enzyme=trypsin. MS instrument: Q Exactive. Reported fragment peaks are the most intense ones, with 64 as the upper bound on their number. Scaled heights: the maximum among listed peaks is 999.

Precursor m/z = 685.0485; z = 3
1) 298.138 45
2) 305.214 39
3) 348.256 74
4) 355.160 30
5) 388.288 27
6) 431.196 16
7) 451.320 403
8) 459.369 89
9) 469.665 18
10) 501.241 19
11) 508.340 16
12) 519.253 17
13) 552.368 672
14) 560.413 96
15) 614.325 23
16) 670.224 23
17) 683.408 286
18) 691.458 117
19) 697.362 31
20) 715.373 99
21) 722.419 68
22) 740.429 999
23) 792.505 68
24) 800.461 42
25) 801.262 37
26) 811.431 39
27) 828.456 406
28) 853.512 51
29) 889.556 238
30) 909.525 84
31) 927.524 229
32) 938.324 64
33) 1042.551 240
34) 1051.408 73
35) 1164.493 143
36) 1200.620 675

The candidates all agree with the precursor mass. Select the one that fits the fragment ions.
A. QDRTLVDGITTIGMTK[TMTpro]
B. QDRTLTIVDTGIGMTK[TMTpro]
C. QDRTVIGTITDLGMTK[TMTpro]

QDRTLTIVDTGIGMTK[TMTpro], choice B. Number of matched b and y ions: 8 for A, 12 for B and 7 for C.

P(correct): 99%
Fragment ions: whole tag (305.214), y1 (451.320), b4 (501.241), y2 (552.368), b5 (614.325), y3 (683.408), b6-H2O (697.362), b6 (715.373), y4-H2O (722.419), y4 (740.429), a7 (800.461), b7-NH3 (811.431), b7 (828.456), y5 (853.512), b8 (927.524), b9 (1042.551), b11 (1200.620)